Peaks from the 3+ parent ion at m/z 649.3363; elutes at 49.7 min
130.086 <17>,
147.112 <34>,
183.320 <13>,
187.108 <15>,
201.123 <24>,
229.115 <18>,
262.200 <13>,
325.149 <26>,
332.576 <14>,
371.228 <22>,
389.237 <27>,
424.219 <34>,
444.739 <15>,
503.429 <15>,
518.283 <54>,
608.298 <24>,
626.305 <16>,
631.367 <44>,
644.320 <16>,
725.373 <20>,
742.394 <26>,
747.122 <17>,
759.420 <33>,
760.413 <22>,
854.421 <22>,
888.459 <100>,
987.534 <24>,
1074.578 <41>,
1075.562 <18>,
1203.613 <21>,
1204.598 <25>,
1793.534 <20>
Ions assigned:
| m/z | ion |
|---|---|
| 147.112 | y1 +K |
| 389.237 | y3 +EL |
| 518.283 | y4 +E |
| 631.367 | y5 +L |
| 759.420 | y6 +Q |
| 888.459 | y7 +E |
| 444.739 | y7 2+ |
| 987.534 | y8 +V |
| 1074.578 | y9 +S |
| 1203.613 | y10 +E |
| 644.320 | b7 |
| 130.086 | y1-NH3 |
| 371.228 | y3-H2O |
| 742.394 | y6-NH3 |
| 325.149 | b4-H2O |
| 424.219 | b5-H2O |
| 626.305 | b7-H2O |
| 725.373 | b8-H2O |
| 854.421 | b9-H2O |
| 187.108 | SV internal |
| 201.123 | TV internal |
Peptide candidates:
- SGPTVTTVESVEQLEELK (secure, 99%)
Modifications: none | Bonds covered: 10 of 17 | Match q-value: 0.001 | Source protein: Protein disulfide-isomerase 1 (pdi-1, Q17967) | Precursor neutral mass: 1944.987 Da | Order not fixed by the main ion series: S1-T7, E16-L17

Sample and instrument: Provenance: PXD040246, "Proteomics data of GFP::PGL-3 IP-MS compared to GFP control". Sampled organism(s): Caenorhabditis elegans. Sample conditions: material: embryos; treatment: heat stress (26 °C); extract: GFP-Trap immunoprecipitation. Enzyme used for proteolysis: trypsin. The fragmentation method was HCD, and the measurements were made on Orbitrap Exploris 480.